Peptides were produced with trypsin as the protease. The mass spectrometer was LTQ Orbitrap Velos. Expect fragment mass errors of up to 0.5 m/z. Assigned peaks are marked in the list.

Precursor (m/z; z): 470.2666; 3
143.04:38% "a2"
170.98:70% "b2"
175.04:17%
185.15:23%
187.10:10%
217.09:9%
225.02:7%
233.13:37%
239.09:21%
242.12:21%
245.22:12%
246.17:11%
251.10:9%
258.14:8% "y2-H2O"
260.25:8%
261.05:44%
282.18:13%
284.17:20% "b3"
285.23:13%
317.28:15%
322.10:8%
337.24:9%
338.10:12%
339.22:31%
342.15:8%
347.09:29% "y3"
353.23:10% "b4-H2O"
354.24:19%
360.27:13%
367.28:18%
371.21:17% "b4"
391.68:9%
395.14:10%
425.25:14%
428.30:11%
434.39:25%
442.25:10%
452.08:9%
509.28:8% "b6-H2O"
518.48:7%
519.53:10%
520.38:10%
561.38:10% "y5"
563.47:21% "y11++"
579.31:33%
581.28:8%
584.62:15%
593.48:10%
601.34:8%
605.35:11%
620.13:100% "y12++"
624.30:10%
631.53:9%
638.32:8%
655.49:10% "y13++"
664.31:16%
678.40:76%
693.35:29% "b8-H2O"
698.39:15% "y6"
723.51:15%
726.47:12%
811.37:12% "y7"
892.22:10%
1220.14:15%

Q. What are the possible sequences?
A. VALSVGAIHVDAEK
Confidence in the match: almost certain, 99%

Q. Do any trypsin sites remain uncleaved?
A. It has none.

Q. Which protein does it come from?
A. Calreticulin (CGC20_2845, A0A504X2U7), residues 49 to 62 (not unique: other genes encoding it, 3).